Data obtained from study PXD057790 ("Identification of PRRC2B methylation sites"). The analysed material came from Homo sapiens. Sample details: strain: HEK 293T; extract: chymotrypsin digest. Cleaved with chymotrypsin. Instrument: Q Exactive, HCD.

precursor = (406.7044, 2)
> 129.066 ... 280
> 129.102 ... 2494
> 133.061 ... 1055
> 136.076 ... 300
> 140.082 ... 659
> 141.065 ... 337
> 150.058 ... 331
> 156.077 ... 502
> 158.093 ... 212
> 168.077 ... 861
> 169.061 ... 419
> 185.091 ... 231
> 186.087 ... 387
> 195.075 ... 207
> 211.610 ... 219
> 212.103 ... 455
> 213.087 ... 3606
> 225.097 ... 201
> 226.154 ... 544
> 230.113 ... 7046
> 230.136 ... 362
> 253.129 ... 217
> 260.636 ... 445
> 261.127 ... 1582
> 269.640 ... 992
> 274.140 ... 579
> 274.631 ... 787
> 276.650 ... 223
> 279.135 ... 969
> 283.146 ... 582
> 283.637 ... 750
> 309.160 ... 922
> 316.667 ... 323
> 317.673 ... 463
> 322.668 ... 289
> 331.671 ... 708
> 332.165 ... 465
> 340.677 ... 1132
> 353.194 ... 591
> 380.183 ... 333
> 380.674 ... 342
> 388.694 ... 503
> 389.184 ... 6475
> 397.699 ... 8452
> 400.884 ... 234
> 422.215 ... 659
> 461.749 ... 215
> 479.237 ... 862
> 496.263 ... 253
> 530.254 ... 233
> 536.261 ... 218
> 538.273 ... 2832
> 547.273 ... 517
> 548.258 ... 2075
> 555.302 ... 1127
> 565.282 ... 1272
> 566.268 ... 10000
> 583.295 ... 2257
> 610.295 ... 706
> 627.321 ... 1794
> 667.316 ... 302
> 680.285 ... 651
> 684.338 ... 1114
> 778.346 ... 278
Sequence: QGPRGSPN, high
Share of listed intensity explained: 61% | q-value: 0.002 | Peptide ends: one end was not made by the enzyme
Peak labels: {"b6-NH3": 566.268, "p-H2O^2+": 397.699, "y2": 230.113, "y2-NH3": 213.087, "b6": 583.295, "y6": 627.321, "b6-H2O": 565.282, "b7^2+": 340.677, "a6": 555.302, "y7": 684.338, "y1": 133.061, "b5-NH3": 479.237, "b2-H2O": 168.077, "b6-NH3^2+": 283.637, "b7-H2O^2+": 331.671, "y6-NH3": 610.295, "b4-NH3": 422.215, "b7-NH3^2+": 332.165, "y2-H2O": 212.103, "b2-NH3": 169.061, "b2": 186.087, "y7-NH3": 667.316, "b5": 496.263, "int. SP": 185.091, "b4-NH3^2+": 211.610, "a2": 158.093}